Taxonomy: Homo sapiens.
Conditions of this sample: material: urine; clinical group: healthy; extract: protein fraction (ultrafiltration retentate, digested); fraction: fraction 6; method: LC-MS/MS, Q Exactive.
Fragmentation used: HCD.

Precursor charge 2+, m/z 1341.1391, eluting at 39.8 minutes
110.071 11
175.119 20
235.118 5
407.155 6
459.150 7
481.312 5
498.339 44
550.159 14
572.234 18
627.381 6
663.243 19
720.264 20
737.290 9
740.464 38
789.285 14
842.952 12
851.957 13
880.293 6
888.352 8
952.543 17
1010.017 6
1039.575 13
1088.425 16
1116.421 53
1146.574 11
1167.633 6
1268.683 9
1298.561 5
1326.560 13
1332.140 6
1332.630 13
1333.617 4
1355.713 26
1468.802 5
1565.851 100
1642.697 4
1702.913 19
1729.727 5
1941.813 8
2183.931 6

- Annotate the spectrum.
  - immonium H, 110.071
- y1, 175.119
- HP internal, 235.118
- y4-NH3, 481.312
- y4, 498.339
- b4, 550.159
- y5, 627.381
- b5, 663.243
- b6, 720.264
- y6, 740.464
- y15-H2O²⁺, 842.952
- y15²⁺, 851.957
- b7, 880.293
- y8, 952.543
- y18²⁺, 1010.017
- y9, 1039.575
- a9, 1088.425
- b9, 1116.421
- y20²⁺, 1146.574
- y10, 1167.633
- y11, 1268.683
- a11, 1298.561
- b11, 1326.560
- parent-H2O²⁺, 1332.140
- parent-NH3²⁺, 1332.630
- y12, 1355.713
- y13, 1468.802
- y14, 1565.851
- b14, 1642.697
- y15, 1702.913
- b15, 1729.727
- b17, 1941.813
- b19, 2183.931

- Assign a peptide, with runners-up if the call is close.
  (pyro)-QYDC(cam)LGC(cam)VHPISTQSPDLEPILR
Certainty: almost certain, 99%

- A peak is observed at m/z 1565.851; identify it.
  For m/z 1565.851, the assignment is y14: the last 14 residues (PISTQSPDLEPILR), charge 1+.